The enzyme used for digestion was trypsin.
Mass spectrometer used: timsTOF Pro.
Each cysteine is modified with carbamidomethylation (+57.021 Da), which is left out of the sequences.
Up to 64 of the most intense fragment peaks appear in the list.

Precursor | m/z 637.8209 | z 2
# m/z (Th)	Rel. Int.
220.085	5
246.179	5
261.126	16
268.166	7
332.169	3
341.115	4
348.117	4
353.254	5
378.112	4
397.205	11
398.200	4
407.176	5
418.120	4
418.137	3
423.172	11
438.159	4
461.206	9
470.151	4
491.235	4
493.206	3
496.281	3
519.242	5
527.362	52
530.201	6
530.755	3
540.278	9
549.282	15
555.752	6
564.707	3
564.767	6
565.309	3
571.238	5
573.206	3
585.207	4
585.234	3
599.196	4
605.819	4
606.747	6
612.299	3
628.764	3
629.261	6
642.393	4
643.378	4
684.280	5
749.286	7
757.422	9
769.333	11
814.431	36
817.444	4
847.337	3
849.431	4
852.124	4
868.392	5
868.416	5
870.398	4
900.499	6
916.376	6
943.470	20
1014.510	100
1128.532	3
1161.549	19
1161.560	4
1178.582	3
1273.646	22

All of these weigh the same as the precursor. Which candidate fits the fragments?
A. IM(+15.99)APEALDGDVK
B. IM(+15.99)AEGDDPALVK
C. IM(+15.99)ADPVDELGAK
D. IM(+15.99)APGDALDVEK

Candidate B. A count of matched b and y ions gives 7 for A, 13 for B, 6 for C and 6 for D.

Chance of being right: 99%
Fragment matches: 246.179 (y2), 261.126 (b2), 268.166 (b3-CH4SO), 332.169 (b3), 461.206 (b4), 527.362 (y5), 605.819 (precursor-CH4SO++), 642.393 (y6), 757.422 (y7), 814.431 (y8), 916.376 (b9), 943.470 (y9), 1014.510 (y10), 1128.532 (b11), 1161.549 (y11)